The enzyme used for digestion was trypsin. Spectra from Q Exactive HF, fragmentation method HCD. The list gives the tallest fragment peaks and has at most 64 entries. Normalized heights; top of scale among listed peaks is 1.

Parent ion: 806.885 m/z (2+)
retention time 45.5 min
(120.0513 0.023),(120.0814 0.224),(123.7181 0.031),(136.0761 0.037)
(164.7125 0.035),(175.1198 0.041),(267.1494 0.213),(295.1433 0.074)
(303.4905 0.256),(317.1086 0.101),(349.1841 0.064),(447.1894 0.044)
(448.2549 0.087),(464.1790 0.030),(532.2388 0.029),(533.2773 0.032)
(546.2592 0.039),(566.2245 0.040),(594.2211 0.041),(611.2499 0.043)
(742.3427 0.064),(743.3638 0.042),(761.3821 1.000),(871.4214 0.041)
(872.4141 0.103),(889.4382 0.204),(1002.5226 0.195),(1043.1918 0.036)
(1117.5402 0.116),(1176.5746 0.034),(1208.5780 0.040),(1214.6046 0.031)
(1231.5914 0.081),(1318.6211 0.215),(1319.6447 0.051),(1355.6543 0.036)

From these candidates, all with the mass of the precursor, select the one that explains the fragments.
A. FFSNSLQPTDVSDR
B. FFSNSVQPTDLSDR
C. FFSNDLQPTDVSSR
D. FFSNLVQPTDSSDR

The answer is C. Matches among the b and y ions: 5 for A, 5 for B, 11 for C and 5 for D.

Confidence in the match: 0.99
Ions assigned: imm(F) 120.0814 | y1 175.1198 | a2 267.1494 | b2 295.1433 | int. SND 317.1086 | y3 349.1841 | y4 448.2549 | int. FSND 464.1790 | y5-NH3 546.2592 | b5-NH3 594.2211 | b5 611.2499 | y7-H2O 743.3638 | y7 761.3821 | y8-H2O 871.4214 | y8-NH3 872.4141 | y8 889.4382 | y9 1002.5226 | y10 1117.5402 | y11 1231.5914 | y12 1318.6211